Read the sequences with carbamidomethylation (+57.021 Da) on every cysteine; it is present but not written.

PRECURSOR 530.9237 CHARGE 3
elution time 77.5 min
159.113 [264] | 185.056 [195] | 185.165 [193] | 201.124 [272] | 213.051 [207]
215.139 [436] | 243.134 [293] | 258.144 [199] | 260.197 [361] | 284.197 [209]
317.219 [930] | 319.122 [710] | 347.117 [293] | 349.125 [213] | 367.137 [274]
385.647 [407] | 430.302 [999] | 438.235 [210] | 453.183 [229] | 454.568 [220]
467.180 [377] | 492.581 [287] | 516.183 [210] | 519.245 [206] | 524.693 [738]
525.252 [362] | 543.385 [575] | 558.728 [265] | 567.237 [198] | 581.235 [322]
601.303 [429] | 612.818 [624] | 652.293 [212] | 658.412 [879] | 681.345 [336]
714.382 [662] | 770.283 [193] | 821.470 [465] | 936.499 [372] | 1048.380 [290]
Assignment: DNHCKDYDILGLK
Posterior probability: 0.99
Runners-up: none found
Modified residues: only the fixed ones
Elemental formula: C68H107N19O23S
Calculated monoisotopic mass: 1589.7508 Da
Mass error: -1.0 ppm
Matched intensity: 67%
Bond coverage: 10 of 12
Protein match: Alcohol dehydrogenase (adh1, O67374)
Order not shown by the fragments: C4-K5, L12-K13
Fragment annotation:
159.113  y3++
213.051  b2-NH3
260.197  y2
284.197  int. ILG
317.219  y3
349.125  b3-H2O
367.137  b3
385.647  b6++
430.302  y4
454.568  y11+++
467.180  b7++
492.581  y12+++
516.183  b8-NH3++
524.693  b8++
525.252  prec-NH3+++
543.385  y5
581.235  b9++
612.818  y10++
658.412  y6
681.345  y11++
770.283  b6
821.470  y7
936.499  y8
1048.380  b8

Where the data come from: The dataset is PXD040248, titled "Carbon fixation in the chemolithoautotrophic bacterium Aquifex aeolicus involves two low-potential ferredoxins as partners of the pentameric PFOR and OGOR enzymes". The sample originates from Aquifex aeolicus. Cells lysed, total soluble and membrane proteins solubilised in 5% SDS, trypsin digested on S-Trap micro columns; nano-LC C18 (EASY-spray) on Q Exactive Plus, top-10 data-dependent acquisition, Proteome Discoverer/Sequest search. Recorded for this sample: strain: VF5; material: cells; medium: SME mineral medium with H2/CO2 and thiosulfate; time: late exponential phase; extract: soluble fraction. For digestion, trypsin was used. Fragmentation = HCD.